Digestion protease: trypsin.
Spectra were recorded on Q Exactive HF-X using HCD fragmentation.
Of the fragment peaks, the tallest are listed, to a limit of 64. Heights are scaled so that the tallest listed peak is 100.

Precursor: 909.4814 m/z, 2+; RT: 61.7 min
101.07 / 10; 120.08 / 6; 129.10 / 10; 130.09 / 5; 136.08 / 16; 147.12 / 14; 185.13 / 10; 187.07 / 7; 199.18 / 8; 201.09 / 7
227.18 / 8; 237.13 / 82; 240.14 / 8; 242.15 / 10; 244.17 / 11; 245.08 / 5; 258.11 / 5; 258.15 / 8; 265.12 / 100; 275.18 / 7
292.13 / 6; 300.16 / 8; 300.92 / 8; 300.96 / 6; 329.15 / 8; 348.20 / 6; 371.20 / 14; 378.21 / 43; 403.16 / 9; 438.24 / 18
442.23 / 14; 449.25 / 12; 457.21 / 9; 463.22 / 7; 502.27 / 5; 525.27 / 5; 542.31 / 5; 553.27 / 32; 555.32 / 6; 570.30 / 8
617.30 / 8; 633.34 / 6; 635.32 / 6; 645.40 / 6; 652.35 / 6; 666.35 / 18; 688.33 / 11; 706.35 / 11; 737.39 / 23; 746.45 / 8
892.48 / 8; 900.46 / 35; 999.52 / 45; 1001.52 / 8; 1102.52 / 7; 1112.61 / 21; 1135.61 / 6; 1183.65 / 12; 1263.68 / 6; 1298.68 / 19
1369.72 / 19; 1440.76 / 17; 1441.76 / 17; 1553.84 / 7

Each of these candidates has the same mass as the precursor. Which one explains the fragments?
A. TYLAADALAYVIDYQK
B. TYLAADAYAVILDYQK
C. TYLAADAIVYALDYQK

C (TYLAADAIVYALDYQK).

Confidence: 99%
Fragment matches:
immonium Q: 101.07
y(1)-18: 129.10
y(1)-17: 130.09
immonium Y: 136.08
y(1): 147.12
internal LA: 185.13
internal AD: 187.07
a(2): 237.13
internal AAD: 258.11
y(2)-17: 258.15
b(2): 265.12
y(2): 275.18
internal YQ: 292.13
internal DAI: 300.16
internal AADA: 329.15
internal YLA: 348.20
internal LAAD: 371.20
b(3): 378.21
y(3): 438.24
b(4): 449.25
internal YALD: 463.22
b(5)-18: 502.27
y(4): 553.27
b(6)-18: 617.30
b(6): 635.32
y(5): 666.35
b(7)-18: 688.33
b(7): 706.35
y(6): 737.39
y(7): 900.46
y(8): 999.52
y(9): 1112.61
y(10): 1183.65
y(11): 1298.68
y(12): 1369.72
y(13): 1440.76
y(13) isotope: 1441.76
y(14): 1553.84